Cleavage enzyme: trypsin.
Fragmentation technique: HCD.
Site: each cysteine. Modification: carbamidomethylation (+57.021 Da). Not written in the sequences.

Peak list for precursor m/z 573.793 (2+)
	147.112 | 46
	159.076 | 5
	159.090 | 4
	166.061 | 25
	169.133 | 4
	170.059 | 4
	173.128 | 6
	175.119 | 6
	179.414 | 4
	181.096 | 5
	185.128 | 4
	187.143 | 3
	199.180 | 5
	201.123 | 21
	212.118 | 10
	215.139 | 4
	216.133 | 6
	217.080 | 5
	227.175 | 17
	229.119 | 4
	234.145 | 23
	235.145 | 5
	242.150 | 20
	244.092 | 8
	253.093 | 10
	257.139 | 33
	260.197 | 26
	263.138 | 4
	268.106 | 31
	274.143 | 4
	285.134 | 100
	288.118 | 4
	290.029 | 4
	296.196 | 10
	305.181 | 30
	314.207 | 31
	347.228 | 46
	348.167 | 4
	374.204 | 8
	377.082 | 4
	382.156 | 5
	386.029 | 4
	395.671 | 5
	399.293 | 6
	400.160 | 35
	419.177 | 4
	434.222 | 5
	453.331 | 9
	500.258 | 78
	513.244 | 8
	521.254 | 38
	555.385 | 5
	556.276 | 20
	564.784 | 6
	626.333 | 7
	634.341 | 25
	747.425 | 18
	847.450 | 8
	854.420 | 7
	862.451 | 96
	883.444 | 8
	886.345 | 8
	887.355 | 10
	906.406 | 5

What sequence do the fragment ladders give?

The precursor appears at m/z 573.793 with charge 2+; its neutral mass is 1145.571 Da.

Take water plus a proton (19.018) as the start and read the y series from the C-terminus:
y1 147.112: +128.094 = K
y2 234.145: +87.033 = S
y3 305.181: +71.036 = A
y4 434.222: +129.041 = E
y5 521.254: +87.032 = S
y6 634.341: +113.087 = L/I
y7 747.425: +113.084 = L/I
y8 862.451: +115.026 = D
Spacing between the final y ion and MH+: 284.13 = a gap, perhaps F + H

b ions: N-terminus first, starting mass one proton (1.007):
b2 285.134: +284.127 = a gap, perhaps F + H
b3 400.160: +115.026 = D
b4 513.244: +113.084 = L/I
b5 626.333: +113.089 = L/I

So far the sequence reads [284.127]DLLSEASK, with masses in place of the unread parts. L = Leu or Ile.

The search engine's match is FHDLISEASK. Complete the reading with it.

FH accounts for the 284.127 gap (calc. 284.127).
Total: 1145.572 Da calculated, 1145.571 Da from the precursor.

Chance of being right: 0.99
Peak assignments: y1 147.112; internal-AS 159.076; internal-IS-CO 173.128; internal-LI-CO 199.180; internal-IS 201.123; y2-H2O 216.133; internal-SE 217.080; internal-LI 227.175; internal-DL 229.119; y2 234.145; internal-HD 253.093; a2 257.139; b2 285.134; internal-SEA 288.118; internal-LIS-H2O 296.196; y3 305.181; internal-LIS 314.207; b3 400.160; y4 434.222; y9^2 500.258; b4 513.244; y5 521.254; precursor-H2O^2 564.784; b5 626.333; y6 634.341; y7 747.425; y8 862.451